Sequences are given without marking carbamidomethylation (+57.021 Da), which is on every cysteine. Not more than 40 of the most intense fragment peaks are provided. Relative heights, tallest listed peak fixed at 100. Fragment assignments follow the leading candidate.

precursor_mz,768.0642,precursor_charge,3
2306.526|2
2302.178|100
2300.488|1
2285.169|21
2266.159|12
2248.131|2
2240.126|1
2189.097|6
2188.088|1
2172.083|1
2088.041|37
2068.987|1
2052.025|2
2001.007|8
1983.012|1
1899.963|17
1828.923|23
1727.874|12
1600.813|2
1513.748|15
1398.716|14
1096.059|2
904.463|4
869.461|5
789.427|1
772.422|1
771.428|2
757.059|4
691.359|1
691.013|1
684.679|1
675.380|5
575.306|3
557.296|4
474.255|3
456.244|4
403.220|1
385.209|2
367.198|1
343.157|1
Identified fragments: 675.380 (y6) | 869.461 (y8 +GH) | 1398.716 (y13) | 1513.748 (y14 +D) | 1727.874 (y15 +K(+86.04)) | 1828.923 (y16 +T) | 1899.963 (y17 +A) | 2001.007 (y18 +T) | 2088.041 (y19 +S) | 2189.097 (y20 +T) | 403.220 (b4) | 474.255 (b5 +A) | 575.306 (b6 +T) | 789.427 (b7 +K(+86.04)) | 904.463 (b8 +D) | 1983.012 (y18-H2O) | 2172.083 (y20-NH3) | 385.209 (b4-H2O) | 456.244 (b5-H2O) | 557.296 (b6-H2O) | 771.428 (b7-H2O) | 2302.178 (prec)
Call: LTSTATK(+86.04)DPEGFVGHPVNAFK
Confidence: 0.90
PTMs: hydroxyisobutyrylation on K7 | Formula: C104H160N26O33 | Theoretical neutral mass: 2301.1641 Da | Intensity explained: 82% | Bond coverage: 10 of 20 | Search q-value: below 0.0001 | Protein: Prolyl 4-hydroxylase subunit alpha-1 (P4ha1, Q60715) | Order not fixed by the main ion series: P9-V13, G14-H15, P16-K21

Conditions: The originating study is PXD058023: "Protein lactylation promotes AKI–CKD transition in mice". The sample originates from Mus musculus. The sample: material: kidney. Cleavage enzyme: trypsin. Instrument: timsTOF Pro. Note that fragments of known charge are reported as if singly charged.